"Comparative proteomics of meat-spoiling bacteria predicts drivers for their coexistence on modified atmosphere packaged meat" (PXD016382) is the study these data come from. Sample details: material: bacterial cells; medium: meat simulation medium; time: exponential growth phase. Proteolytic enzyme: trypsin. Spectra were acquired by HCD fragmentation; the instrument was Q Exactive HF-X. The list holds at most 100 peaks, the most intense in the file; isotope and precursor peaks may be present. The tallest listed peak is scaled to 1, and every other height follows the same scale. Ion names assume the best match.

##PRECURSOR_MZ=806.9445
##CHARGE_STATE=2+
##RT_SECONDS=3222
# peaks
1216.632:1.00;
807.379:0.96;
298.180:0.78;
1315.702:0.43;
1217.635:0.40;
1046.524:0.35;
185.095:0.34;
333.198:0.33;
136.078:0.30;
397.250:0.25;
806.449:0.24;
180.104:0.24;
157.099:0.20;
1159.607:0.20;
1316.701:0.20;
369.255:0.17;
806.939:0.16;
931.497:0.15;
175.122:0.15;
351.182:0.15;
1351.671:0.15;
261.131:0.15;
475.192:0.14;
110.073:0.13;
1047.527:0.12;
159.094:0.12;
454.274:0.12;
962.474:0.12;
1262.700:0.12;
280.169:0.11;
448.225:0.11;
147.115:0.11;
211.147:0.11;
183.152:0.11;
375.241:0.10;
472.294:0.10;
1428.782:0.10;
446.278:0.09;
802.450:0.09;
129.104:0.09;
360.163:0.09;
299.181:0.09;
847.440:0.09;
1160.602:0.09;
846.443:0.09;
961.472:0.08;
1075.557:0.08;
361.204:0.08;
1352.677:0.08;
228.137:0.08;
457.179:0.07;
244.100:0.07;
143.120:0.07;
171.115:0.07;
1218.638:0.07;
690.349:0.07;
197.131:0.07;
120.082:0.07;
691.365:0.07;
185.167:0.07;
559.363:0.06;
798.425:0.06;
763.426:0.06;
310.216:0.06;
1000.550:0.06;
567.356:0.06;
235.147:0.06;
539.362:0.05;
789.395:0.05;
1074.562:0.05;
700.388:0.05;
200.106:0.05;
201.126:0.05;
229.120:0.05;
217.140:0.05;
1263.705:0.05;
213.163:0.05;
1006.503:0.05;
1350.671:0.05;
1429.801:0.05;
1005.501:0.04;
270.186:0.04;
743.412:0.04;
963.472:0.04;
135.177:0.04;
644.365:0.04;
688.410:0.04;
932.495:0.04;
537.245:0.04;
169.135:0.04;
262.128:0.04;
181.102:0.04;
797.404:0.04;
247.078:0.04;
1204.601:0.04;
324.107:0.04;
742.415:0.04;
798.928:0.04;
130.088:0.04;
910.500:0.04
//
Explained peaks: internal GL-CO (143.120) | a2 (157.099) | internal GL (171.115) | y1 (175.122) | internal PI-CO (183.152) | b2 (185.095) | internal IV-CO (185.167) | internal SI (201.126) | internal PI (211.147) | internal IV (213.163) | internal LD (229.120) | a3 (270.186) | b3-H2O (280.169) | b3 (298.180) | b3 13C (299.181) | internal PIV (310.216) | a4 (369.255) | y3 (375.241) | b4 (397.250) | y4 (446.278) | b5 (454.274) | a6 (539.362) | y5 (559.363) | b6 (567.356) | y6 (688.410) | y14 2+ (763.426) | precursor-NH3 2+ (798.425) | precursor-NH3 2+ 13C (798.928) | y7 (802.450) | precursor 2+ (806.939) | y8 (931.497) | y8 13C (932.495) | y9 (1046.524) | y9 13C (1047.527) | y10 (1159.607) | y10 13C (1160.602) | y11 (1216.632) | y11 13C (1217.635) | y11 13C2 (1218.638) | y12 (1315.702) | y12 13C (1316.701) | y13 (1428.782)
Interpretation: SPIVGLDENELASIR
Reliability: 99%
Modified residues: none; Theoretical neutral mass: 1611.8468 Da; Error: +17.1 ppm; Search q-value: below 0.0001; From protein: ATP-dependent helicase/nuclease subunit A (addA, A0AAW8RAB4); Species: Carnobacterium divergens; Precursor neutral mass: 1611.874 Da
Further peaks fit a co-eluting peptide: IM(+15.99)FEIDGVSEEVAR/2 at m/z 805.90, with b2 (261.131) | b4 (537.245) | y6 (690.349) | y8 (846.443) | y9 (961.472) | y10 (1074.562) | y12 (1350.671)